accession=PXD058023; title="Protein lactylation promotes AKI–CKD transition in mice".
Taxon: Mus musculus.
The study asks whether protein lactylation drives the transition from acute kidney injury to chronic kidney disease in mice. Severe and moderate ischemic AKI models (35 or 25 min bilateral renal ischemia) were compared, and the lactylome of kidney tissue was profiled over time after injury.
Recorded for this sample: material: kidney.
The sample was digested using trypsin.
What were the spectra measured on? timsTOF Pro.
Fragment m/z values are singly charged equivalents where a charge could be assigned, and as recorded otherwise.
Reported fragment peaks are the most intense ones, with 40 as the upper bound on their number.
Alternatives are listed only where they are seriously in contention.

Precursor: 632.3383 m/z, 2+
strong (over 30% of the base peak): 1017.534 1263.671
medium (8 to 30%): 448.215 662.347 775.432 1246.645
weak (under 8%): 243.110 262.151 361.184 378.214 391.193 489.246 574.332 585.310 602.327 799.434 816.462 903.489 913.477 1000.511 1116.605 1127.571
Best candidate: FVNQLK[+86.0368]GESR 90%
Chemical formula: C55H90N16O18 | Precursor mass error: +0.1 ppm | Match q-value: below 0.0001 | Protein match: MICOS complex subunit Mic60 (Immt, Q8CAQ8) | Precursor neutral mass: 1262.662 Da
What each peak is: 243.110 = int. NQ, 262.151 = y(2), 361.184 = b(3), 391.193 = y(3), 448.215 = y(4), 489.246 = b(4), 574.332 = a(5), 602.327 = b(5), 662.347 = y(5), 775.432 = y(6), 799.434 = b(6)-NH3, 816.462 = b(6), 903.489 = y(7), 1000.511 = y(8)-NH3, 1017.534 = y(8), 1116.605 = y(9), 1263.671 = p